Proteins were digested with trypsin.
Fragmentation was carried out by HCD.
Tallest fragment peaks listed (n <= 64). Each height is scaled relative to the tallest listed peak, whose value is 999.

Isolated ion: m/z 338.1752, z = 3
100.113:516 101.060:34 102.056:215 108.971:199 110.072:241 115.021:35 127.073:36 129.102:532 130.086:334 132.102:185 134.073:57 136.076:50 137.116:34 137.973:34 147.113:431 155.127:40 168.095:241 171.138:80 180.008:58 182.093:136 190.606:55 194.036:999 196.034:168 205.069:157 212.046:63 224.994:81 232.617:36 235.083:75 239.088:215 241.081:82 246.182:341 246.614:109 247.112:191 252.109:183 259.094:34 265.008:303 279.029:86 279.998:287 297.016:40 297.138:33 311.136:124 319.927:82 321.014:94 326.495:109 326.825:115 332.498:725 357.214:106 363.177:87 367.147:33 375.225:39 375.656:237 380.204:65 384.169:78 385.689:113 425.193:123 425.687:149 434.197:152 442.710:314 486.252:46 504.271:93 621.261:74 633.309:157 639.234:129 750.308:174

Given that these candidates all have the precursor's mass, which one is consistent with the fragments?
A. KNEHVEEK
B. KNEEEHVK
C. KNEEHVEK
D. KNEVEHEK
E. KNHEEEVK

Answer: E (KNHEEEVK). Ion types: b and y; matched: 4 for A, 5 for B, 4 for C, 3 for D and 10 for E.

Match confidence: near certain
Identified fragments: 147.113 is y1 +K; 246.182 is y2 +V; 375.225 is y3 +E; 504.271 is y4 +E; 633.309 is y5 +E; 385.689 is y6++ +H; 442.710 is y7++ +N; 380.204 is b3 +KNH; 190.606 is b3++; 384.169 is b6++ +EEE; 129.102 is y1-H2O; 130.086 is y1-NH3; 357.214 is y3-H2O; 486.252 is y4-H2O; 434.197 is y7-NH3++; 363.177 is b3-NH3; 182.093 is b3-NH3++; 246.614 is b4-NH3++; 621.261 is b5-NH3; 311.136 is b5-NH3++; 750.308 is b6-NH3; 375.656 is b6-NH3++; 425.193 is b7-NH3++; 332.498 is p-NH3+++; 241.081 is int EE-H2O; 252.109 is int NH; 259.094 is int EE; 102.056 is imm E; 110.072 is imm H